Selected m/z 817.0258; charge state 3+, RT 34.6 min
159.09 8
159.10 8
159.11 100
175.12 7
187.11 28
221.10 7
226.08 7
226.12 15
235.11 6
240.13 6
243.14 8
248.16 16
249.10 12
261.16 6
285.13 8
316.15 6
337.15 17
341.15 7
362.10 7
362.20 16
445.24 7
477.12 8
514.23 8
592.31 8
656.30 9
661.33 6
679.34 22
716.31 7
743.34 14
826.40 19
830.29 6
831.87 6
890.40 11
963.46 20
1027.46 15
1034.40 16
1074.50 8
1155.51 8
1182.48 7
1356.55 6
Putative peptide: SVENKDDMDFIQHFSFM(ox)NTK
Match probability: 99%
Molecular formula: C106H157N27O36S2 | Calculated mass: 2448.0726 Da | Intensity explained: 72% | Bonds covered: 10 of 19 | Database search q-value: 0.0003 | Organism: Flavobacterium johnsoniae
Matched peaks: a2 159.11; b2 187.11; y6-CH4SO 679.34; y8-CH4SO 963.46; y7-CH4SO 826.40; y2 248.16; b9 1034.40; y3 362.20; y8 1027.46; y6 743.34; y7 890.40; y5 656.30; internal HF 285.13; internal NK 243.14; internal DDMD 477.12; y8++ 514.23; y9 1155.51; y5-CH4SO 592.31; internal DDM 362.10; y4-CH4SO 445.24; internal FI 261.16; b3 316.15; internal FS 235.11

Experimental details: Source organism: Flavobacterium johnsoniae UW101. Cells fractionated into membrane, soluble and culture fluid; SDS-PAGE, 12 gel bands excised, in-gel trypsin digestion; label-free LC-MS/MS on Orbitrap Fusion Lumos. Sample conditions: strain: UW101; material: soluble fraction; extract: SDS-PAGE gel bands, trypsin digest. The sample was digested using trypsin. Acquisition was done on Orbitrap Fusion Lumos.